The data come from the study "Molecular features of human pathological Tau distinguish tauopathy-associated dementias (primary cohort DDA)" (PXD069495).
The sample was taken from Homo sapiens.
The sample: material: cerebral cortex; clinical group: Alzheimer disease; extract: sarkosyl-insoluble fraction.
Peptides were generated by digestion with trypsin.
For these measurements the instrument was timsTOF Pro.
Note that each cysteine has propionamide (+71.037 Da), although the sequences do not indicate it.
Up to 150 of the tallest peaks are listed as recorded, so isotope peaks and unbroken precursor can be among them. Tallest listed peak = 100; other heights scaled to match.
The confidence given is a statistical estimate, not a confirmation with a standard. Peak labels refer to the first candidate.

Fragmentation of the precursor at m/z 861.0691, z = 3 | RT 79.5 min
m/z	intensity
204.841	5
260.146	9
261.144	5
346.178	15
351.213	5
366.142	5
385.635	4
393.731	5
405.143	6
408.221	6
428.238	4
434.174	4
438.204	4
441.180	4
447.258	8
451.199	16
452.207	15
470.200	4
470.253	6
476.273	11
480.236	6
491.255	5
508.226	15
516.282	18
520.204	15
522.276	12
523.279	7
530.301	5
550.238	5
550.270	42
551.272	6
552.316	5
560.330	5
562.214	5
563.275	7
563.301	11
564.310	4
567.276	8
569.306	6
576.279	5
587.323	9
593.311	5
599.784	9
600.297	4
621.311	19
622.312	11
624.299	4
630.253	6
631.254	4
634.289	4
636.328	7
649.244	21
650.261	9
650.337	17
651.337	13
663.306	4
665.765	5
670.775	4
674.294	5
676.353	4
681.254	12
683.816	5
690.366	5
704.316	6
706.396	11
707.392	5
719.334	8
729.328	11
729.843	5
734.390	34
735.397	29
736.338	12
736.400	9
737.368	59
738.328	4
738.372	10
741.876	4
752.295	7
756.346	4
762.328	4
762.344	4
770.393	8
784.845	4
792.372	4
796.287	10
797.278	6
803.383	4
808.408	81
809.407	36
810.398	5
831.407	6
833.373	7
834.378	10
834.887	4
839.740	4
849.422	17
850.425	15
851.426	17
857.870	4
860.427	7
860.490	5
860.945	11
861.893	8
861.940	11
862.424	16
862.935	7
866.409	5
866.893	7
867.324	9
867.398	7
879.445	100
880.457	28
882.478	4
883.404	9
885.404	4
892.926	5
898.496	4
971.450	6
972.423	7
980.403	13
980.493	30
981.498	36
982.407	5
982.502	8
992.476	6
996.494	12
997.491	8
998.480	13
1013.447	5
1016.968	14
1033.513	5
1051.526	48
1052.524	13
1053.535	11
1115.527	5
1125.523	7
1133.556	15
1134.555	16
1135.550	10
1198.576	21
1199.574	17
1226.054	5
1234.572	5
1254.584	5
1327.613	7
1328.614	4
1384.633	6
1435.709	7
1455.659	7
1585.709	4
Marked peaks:
476.273,y4
563.301,y5
650.337,y6
737.368,y7
808.408,y8
879.445,y9
980.493,y10
1051.526,y11
1198.576,y12
599.784,y12²⁺
1327.613,y13
1455.659,y14
451.199,b3
550.270,b4
621.311,b5
734.390,b6
849.422,b7
996.494,b8
1125.523,b9
1033.513,y11-H2O
719.334,y14-H2O²⁺
857.870,y16-NH3²⁺
971.450,y18-H2O²⁺
831.407,b7-H2O
260.146,a2
522.276,a4
593.311,a5
706.396,a6
405.143,QEM[Oxidation] internal
447.258,YVAL internal
508.226,CYVA internal
520.204,DFEQ internal
523.279,a4 iso1
551.272,b4 iso1
564.310,y5 iso1
622.312,b5 iso1
651.337,y6 iso1
735.397,b6 iso1
736.400,b6 iso2
738.372,y7 iso1
809.407,y8 iso1
850.425,b7 iso1
981.498,y10 iso1
982.502,y10 iso2
997.491,b8 iso1
1052.524,y11 iso1
1053.535,y11 iso2
1199.574,y12 iso1
1328.614,y13 iso1
Proposed sequence: LCYVALDFEQEM[Oxidation]ATAASSSSLEK via the M+1 peak (0.85); none of these (0.15)
Mods: oxidation on M12 | Calculated mass: 2579.1771 Da | Matched intensity: 55% | Backbone bonds with an ion: 17 of 22 | Order not shown by the fragments: L1-Y3, S20-K23